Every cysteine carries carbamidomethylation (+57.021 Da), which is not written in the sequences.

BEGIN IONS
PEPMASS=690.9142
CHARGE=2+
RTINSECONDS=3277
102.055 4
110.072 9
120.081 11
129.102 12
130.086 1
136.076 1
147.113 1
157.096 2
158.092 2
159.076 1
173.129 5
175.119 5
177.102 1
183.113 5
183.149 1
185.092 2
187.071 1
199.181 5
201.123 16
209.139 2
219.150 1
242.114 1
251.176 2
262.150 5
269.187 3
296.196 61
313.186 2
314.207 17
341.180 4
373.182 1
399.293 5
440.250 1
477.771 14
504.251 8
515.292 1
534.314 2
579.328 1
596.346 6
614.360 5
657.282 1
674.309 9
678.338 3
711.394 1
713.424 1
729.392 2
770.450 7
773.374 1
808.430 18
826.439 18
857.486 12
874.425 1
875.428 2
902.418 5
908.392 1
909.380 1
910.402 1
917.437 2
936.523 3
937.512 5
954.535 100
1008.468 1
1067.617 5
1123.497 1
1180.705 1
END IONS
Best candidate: LSLLPSGVVRPDK
ID confidence: 99%
Calculated monoisotopic mass: 1379.8136 Da | Precursor error: +0.1 ppm | Share of listed intensity explained: 67% | Backbone bonds with an ion: 9 of 12 | Residues the ladder does not order: L1-S2, R10-D12
Marked peaks:
129.102  y_1-H2O+
130.086  y_1-NH3+
147.113  y_1+
157.096  int(GV)
173.129  a_2+
183.113  b_2-H2O+
185.092  int(PS)
201.123  b_2+
242.114  int(PSG)
296.196  b_3-H2O+
314.207  b_3+
341.180  y_3-H2O+
440.250  int(PSGVV)
477.771  y_9++
515.292  y_4+
534.314  y_10++
596.346  y_5-H2O+
614.360  y_5+
713.424  y_6+
770.450  y_7+
857.486  y_8+
936.523  y_9-H2O+
937.512  y_9-NH3+
954.535  y_9+
1067.617  y_10+
1180.705  y_11+

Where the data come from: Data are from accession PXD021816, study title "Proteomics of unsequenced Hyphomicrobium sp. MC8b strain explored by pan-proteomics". The biological source of the sample is Hyphomicrobium sp. MC8b. Conditions of this sample: strain: MC8b; material: cells; medium: mineral minimal medium; time: exponential phase; genome: PRJEB40967. Cleavage enzyme: trypsin. Recorded on Q Exactive HF.